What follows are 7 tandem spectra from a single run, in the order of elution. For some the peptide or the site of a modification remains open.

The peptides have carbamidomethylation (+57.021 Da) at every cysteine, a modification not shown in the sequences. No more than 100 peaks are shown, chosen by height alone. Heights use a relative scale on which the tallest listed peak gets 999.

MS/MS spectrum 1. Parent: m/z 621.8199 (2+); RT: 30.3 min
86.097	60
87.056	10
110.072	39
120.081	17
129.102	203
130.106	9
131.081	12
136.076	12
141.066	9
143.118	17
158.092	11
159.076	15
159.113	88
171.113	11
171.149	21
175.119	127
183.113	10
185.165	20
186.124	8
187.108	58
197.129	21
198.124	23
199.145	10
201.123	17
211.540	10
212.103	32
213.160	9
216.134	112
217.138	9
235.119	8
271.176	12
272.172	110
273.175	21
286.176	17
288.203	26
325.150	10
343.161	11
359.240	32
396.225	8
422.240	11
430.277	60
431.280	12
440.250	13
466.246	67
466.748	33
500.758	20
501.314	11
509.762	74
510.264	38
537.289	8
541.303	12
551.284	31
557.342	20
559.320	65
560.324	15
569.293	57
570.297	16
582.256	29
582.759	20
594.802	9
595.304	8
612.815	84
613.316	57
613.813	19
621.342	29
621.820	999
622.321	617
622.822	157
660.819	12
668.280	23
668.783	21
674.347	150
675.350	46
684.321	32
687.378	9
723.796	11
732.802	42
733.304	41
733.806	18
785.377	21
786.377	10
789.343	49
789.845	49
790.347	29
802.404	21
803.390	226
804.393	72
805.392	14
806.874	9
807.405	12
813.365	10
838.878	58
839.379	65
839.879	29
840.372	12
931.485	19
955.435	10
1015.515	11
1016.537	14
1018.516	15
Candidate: (-17.03)-QLSKEDEAALR - firm
Modified residues: cyclisation to pyroglutamate on the N-terminus; Matched intensity: 71%; Backbone bonds with an ion: 9 of 10
Peak assignments: imm L/I at 86.097, y1-NH3 at 158.092, y1 at 175.119, internal-LS-H2O at 183.113, a2 at 197.129, internal-SK-H2O at 198.124, internal-LS at 201.123, internal-SK at 216.134, internal-SK 13C at 217.138, y2-NH3 at 271.176, y2 at 288.203, y3 at 359.240, b4-H2O at 422.240, y4 at 430.277, y4 13C at 431.280, b4 at 440.250, y8++ at 466.246, y8++ 13C at 466.748, y9-H2O++ at 500.758, y9++ at 509.762, y9++ 13C at 510.264, b5-H2O at 551.284, y5 at 559.320, y5 13C at 560.324, b5 at 569.293, b5 13C at 570.297, parent-H2O++ at 612.815, parent-H2O++ 13C at 613.316, parent-H2O++ 13C2 at 613.813, parent++ at 621.820, parent++ 13C at 622.321, parent++ 13C2 at 622.822, y6 at 674.347, y6 13C at 675.350, b6 at 684.321, y7-H2O at 785.377, y7-H2O 13C at 786.377, y7 at 803.390, y7 13C at 804.393, y7 13C2 at 805.392, b7 at 813.365, y8 at 931.485, b9 at 955.435, y9 at 1018.516

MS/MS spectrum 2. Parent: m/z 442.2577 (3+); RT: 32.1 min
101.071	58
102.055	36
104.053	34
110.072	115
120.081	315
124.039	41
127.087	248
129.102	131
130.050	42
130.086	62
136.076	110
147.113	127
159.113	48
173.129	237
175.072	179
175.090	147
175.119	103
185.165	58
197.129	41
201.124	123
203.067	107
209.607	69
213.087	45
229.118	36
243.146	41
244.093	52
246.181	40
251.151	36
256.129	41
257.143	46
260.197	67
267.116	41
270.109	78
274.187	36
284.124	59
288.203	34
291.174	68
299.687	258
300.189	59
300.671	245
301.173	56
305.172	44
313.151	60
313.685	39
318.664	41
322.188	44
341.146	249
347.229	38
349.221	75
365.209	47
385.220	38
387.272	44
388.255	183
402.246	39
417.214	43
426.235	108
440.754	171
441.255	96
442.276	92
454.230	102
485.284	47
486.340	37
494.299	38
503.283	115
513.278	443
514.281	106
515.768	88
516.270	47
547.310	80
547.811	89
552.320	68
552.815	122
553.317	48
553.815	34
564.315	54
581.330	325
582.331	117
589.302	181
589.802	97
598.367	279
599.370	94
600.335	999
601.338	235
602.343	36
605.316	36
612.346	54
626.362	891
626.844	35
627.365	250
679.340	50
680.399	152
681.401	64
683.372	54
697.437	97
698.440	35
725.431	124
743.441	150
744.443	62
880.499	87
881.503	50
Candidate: LRDQLVPDGALK - firm
Modified residues: none; Matched intensity: 49%; Backbone bonds with an ion: 8 of 11
Peak assignments: imm Q at 101.071, b2-NH3++ at 127.087, y1-H2O at 129.102, y1-NH3 at 130.086, y1 at 147.113, internal-DGA at 244.093, b4++ at 257.143, y2 at 260.197, internal-PDG at 270.109, y6++ at 300.671, y6++ 13C at 301.173, b5-NH3++ at 305.172, b5++ at 313.685, internal-PDGA at 341.146, b3 at 385.220, y4 at 388.255, internal-PDGAL at 454.230, a4 at 485.284, y5 at 503.283, b4 at 513.278, b4 13C at 514.281, a5 at 598.367, a5 13C at 599.370, y6 at 600.335, y6 13C at 601.338, y6 13C2 at 602.343, b5 at 626.362, b5 13C at 627.365, a6 at 697.437, a6 13C at 698.440, b6 at 725.431
Likely interfering peptide: DSVSFTVK (2+, m/z 441.73): b2 at 203.067, y2 at 246.181, y3 at 347.229, y4 at 494.299, y5 at 581.330, y6 at 680.399

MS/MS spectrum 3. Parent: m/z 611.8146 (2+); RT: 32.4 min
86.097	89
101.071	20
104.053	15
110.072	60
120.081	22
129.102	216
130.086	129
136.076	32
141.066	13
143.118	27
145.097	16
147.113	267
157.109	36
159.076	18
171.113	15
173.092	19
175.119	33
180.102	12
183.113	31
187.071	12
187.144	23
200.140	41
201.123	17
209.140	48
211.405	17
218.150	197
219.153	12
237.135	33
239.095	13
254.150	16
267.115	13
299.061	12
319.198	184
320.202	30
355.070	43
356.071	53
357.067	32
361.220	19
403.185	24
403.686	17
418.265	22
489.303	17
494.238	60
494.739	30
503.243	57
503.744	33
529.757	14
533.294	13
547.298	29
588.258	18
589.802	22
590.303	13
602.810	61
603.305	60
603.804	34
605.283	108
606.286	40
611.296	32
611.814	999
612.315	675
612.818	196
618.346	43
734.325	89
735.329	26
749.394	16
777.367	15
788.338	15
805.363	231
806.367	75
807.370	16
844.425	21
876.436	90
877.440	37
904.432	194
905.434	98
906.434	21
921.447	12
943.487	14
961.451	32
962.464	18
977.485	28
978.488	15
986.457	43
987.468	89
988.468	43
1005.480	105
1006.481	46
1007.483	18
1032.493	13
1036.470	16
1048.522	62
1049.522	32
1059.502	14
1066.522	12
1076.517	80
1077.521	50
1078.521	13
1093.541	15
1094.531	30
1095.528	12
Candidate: RWFDEAVTAK - firm
Modified residues: none; Matched intensity: 82%; Backbone bonds with an ion: 7 of 9
Peak assignments: imm F at 120.081, y1-H2O at 129.102, y1-NH3 at 130.086, internal-AV-CO at 143.118, internal-TA-CO at 145.097, y1 at 147.113, internal-AV at 171.113, internal-TA at 173.092, y2-H2O at 200.140, y2-NH3 at 201.123, y2 at 218.150, y2 13C at 219.153, y3 at 319.198, y3 13C at 320.202, b6++ at 403.185, b6++ 13C at 403.686, y4 at 418.265, y5 at 489.303, b8-H2O++ at 494.238, b8-H2O++ 13C at 494.739, b8++ at 503.243, b8++ 13C at 503.744, b9-H2O++ at 529.757, b4-NH3 at 588.258, parent-H2O++ at 602.810, b4 at 605.283, b4 13C at 606.286, parent++ at 611.814, parent++ 13C at 612.315, parent++ 13C2 at 612.818, y6 at 618.346, b5 at 734.325, b5 13C at 735.329, a6 at 777.367, b6-NH3 at 788.338, b6 at 805.363, b6 13C at 806.367, b6 13C2 at 807.370, a7 at 876.436, a7 13C at 877.440, b7 at 904.432, b7 13C at 905.434, b7 13C2 at 906.434, a8 at 977.485, a8 13C at 978.488, b8-H2O at 987.468, b8-H2O 13C at 988.468, b8 at 1005.480, b8 13C at 1006.481, b8 13C2 at 1007.483, a9 at 1048.522, a9 13C at 1049.522, y9 at 1066.522, b9 at 1076.517, b9 13C at 1077.521, b9 13C2 at 1078.521

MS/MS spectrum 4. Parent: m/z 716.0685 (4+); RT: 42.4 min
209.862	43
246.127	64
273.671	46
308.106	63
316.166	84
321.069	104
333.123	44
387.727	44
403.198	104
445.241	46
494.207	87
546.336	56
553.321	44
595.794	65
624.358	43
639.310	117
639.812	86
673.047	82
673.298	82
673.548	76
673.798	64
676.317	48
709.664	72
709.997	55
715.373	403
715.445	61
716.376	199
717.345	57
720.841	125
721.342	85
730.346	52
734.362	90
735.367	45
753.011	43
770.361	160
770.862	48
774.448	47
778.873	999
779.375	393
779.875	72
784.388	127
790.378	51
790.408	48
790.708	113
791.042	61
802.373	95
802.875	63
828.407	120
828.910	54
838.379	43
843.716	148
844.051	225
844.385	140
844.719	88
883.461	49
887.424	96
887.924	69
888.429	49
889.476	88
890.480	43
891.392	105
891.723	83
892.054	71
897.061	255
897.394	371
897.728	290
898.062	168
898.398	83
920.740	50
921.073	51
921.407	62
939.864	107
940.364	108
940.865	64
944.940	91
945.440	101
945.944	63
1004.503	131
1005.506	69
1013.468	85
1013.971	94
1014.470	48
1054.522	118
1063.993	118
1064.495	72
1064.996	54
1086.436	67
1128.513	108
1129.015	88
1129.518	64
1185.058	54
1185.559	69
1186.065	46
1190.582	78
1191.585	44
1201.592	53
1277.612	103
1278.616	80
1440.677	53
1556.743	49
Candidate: TACCIETHDGLYYSWDDLDRATAK - firm
Modified residues: only the fixed ones; Matched intensity: 54%; Backbone bonds with an ion: 17 of 23
Peak assignments: y5++ at 273.671, b3 at 333.123, y7++ at 387.727, y8++ at 445.241, y5 at 546.336, y10++ at 595.794, y11++ at 639.310, y11++ 13C at 639.812, y22++++ at 673.047, y22++++ 13C at 673.298, y22++++ 13C2 at 673.548, y22++++ 13C3 at 673.798, y18+++ at 709.664, y18+++ 13C at 709.997, y12++ at 720.841, y12++ 13C at 721.342, y7 at 774.448, y20+++ at 790.378, y20+++ 13C at 790.708, y20+++ 13C2 at 791.042, y13++ at 802.373, y13++ 13C at 802.875, y21+++ at 843.716, y21+++ 13C at 844.051, y21+++ 13C2 at 844.385, y21+++ 13C3 at 844.719, y15++ at 887.424, y15++ 13C at 887.924, y15++ 13C2 at 888.429, y8 at 889.476, y8 13C at 890.480, y22+++ at 897.061, y22+++ 13C at 897.394, y22+++ 13C2 at 897.728, y22+++ 13C3 at 898.062, y23+++ at 920.740, y23+++ 13C at 921.073, y23+++ 13C2 at 921.407, y16++ at 944.940, y16++ 13C at 945.440, y16++ 13C2 at 945.944, y9 at 1004.503, y9 13C at 1005.506, y17++ at 1013.468, y17++ 13C at 1013.971, y17++ 13C2 at 1014.470, y18++ at 1063.993, y18++ 13C at 1064.495, y18++ 13C2 at 1064.996, y19++ at 1128.513, y19++ 13C at 1129.015, y19++ 13C2 at 1129.518, y20++ at 1185.058, y20++ 13C at 1185.559, y20++ 13C2 at 1186.065, y10 at 1190.582, y10 13C at 1191.585, y11 at 1277.612, y11 13C at 1278.616, y12 at 1440.677

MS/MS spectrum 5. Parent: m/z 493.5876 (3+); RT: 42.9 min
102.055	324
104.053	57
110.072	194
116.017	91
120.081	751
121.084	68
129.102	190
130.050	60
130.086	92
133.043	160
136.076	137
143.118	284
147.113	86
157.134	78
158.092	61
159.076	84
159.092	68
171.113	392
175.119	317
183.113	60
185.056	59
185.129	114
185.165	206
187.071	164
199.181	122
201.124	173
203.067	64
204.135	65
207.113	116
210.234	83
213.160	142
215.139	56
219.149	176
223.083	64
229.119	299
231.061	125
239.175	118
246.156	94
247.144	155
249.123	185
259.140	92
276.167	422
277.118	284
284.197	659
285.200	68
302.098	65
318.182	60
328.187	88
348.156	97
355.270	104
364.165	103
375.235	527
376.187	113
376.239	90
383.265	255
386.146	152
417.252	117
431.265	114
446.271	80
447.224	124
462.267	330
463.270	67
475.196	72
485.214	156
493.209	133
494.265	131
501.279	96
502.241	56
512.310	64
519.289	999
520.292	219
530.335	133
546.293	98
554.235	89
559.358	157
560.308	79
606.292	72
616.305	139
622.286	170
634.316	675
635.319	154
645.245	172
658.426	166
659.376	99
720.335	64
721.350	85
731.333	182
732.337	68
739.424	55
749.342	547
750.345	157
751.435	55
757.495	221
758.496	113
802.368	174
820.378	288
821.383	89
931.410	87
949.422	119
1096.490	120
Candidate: VAIVFEADDGSVTR - firm
Modified residues: none; Matched intensity: 70%; Backbone bonds with an ion: 12 of 13
Peak assignments: imm E at 102.055, imm F at 120.081, imm F 13C at 121.084, a2 at 143.118, internal-AI-CO at 157.134, y1-NH3 at 158.092, internal-AD-CO at 159.076, b2 at 171.113, y1 at 175.119, internal-VT-H2O at 183.113, internal-AI at 185.129, internal-IV-CO at 185.165, internal-AD at 187.071, internal-VT at 201.124, internal-DD-CO at 203.067, internal-IV at 213.160, internal-VF-CO at 219.149, internal-DD at 231.061, internal-VF at 247.144, internal-FE-CO at 249.123, y2-NH3 at 259.140, y2 at 276.167, internal-FE at 277.118, b3 at 284.197, b3 13C at 285.200, internal-ADD at 302.098, internal-FEA at 348.156, a4 at 355.270, y3 at 375.235, internal-VFE at 376.187, y3 13C at 376.239, b4 at 383.265, internal-AIVF at 431.265, internal-VFEA at 447.224, y4 at 462.267, y4 13C at 463.270, y5-H2O at 501.279, y5 at 519.289, y5 13C at 520.292, b5 at 530.335, y6-H2O at 616.305, y6 at 634.316, y6 13C at 635.319, b6 at 659.376, y7-H2O at 731.333, y7-H2O 13C at 732.337, y7 at 749.342, y7 13C at 750.345, y8-H2O at 802.368, y8 at 820.378, y8 13C at 821.383, y9-H2O at 931.410, y9 at 949.422, y10 at 1096.490

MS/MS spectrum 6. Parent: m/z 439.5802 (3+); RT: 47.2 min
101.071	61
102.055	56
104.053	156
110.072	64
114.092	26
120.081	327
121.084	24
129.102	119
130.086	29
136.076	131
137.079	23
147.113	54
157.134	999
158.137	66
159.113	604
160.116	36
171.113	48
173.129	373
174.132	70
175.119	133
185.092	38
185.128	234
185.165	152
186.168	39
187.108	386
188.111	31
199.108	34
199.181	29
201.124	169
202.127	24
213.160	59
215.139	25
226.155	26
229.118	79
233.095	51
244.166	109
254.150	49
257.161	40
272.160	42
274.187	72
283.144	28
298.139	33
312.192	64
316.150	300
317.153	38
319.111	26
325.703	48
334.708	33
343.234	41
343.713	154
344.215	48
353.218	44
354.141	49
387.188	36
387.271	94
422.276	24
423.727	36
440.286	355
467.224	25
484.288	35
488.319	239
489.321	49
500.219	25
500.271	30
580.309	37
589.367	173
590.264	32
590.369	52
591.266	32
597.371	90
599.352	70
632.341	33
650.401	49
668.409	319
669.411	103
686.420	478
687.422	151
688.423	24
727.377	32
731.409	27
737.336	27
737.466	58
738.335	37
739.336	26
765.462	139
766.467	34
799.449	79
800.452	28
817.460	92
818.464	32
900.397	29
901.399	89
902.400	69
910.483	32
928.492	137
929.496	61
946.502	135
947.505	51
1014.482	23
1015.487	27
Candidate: AISVEMPTTLVR - firm
Modified residues: none; Matched intensity: 72%; Backbone bonds with an ion: 10 of 11
Peak assignments: imm E at 102.055, imm M at 104.053, a2 at 157.134, a2 13C at 158.137, internal-SV-CO at 159.113, internal-SV-CO 13C at 160.116, internal-PT-CO at 171.113, internal-IS-CO at 173.129, internal-IS-CO 13C at 174.132, y1 at 175.119, b2 at 185.128, internal-LV-CO at 185.165, internal-LV-CO 13C at 186.168, internal-SV at 187.108, internal-SV 13C at 188.111, internal-PT at 199.108, internal-IS at 201.124, internal-IS 13C at 202.127, internal-LV at 213.160, internal-TL at 215.139, internal-VE at 229.118, a3 at 244.166, b3-H2O at 254.150, y2-NH3 at 257.161, b3 at 272.160, y2 at 274.187, internal-SVE-H2O at 298.139, internal-SVE at 316.150, internal-SVE 13C at 317.153, y6-H2O++ at 334.708, y6++ at 343.713, y6++ 13C at 344.215, b4-H2O at 353.218, y3 at 387.271, y4 at 488.319, y4 13C at 489.321, b5 at 500.271, y5 at 589.367, y5 13C at 590.369, y6-H2O at 668.409, y6-H2O 13C at 669.411, y6 at 686.420, y6 13C at 687.422, y6 13C2 at 688.423, y7-H2O at 799.449, y7-H2O 13C at 800.452, y7 at 817.460, y7 13C at 818.464, y8-H2O at 928.492, y8-H2O 13C at 929.496, y8 at 946.502, y8 13C at 947.505

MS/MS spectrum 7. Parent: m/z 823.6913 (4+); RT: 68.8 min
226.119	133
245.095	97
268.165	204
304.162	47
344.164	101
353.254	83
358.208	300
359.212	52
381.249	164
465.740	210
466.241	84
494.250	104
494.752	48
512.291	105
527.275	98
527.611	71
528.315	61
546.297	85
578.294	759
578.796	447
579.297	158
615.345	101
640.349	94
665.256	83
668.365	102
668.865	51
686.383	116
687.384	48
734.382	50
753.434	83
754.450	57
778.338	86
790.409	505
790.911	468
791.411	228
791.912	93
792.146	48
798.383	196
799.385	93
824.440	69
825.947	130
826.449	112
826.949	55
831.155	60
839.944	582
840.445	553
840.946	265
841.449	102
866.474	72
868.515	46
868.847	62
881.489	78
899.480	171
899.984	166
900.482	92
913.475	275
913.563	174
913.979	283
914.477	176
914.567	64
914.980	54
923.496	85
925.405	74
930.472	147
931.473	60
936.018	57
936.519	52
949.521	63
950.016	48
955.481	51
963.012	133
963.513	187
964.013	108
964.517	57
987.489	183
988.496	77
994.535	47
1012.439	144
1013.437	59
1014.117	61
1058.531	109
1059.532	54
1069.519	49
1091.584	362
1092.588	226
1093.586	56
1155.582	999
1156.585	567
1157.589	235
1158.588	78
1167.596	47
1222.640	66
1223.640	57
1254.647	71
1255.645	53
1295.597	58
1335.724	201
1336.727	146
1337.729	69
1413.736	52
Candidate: IVPGLLM(+15.99)GALQFGHLPMVFVPAGPM(+15.99)ASGLPNK - tentative; alternatively IVPGLLMGALQFGHLPM(+15.99)VFVPAGPM(+15.99)ASGLPNK - tentative
Localization is not certain.
Peak assignments for the leading candidate: internal-PAG at 226.119, internal-PGL at 268.165, y3 at 358.208, y3 13C at 359.212, internal-PGLL at 381.249, y9++ at 465.740, y9++ 13C at 466.241, y10++ at 494.250, y10++ 13C at 494.752, y5 at 528.315, y12-CH4SO++ at 546.297, y12++ at 578.294, y12++ 13C at 578.796, y12++ 13C2 at 579.297, y6 at 615.345, y7 at 686.383, y7 13C at 687.384, y9-CH4SO at 866.474, y10-CH4SO at 923.496, y9 at 930.472, y9 13C at 931.473, y10 at 987.489, y10 13C at 988.496, y11-CH4SO at 994.535, y11 at 1058.531, y11 13C at 1059.532, y12-CH4SO at 1091.584, y12-CH4SO 13C at 1092.588, y12-CH4SO 13C2 at 1093.586, y12 at 1155.582, y12 13C at 1156.585, y12 13C2 at 1157.589, y12 13C3 at 1158.588, y13 at 1254.647, y13 13C at 1255.645, y14-CH4SO at 1337.729

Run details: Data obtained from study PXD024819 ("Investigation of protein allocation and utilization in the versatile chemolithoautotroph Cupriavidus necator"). In terms of species, the sample is from Cupriavidus necator H16. Sample details: strain: H16 (DSM 428); genome: GCA_000009285.2; material: whole cells; setting: chemostat steady state; medium: minimal medium, ammonium limitation (fructose carbon source); dilution rate: 0.20 per hour. The peptides come from proteins digested with trypsin. Spectra from Q Exactive HF, fragmentation method HCD.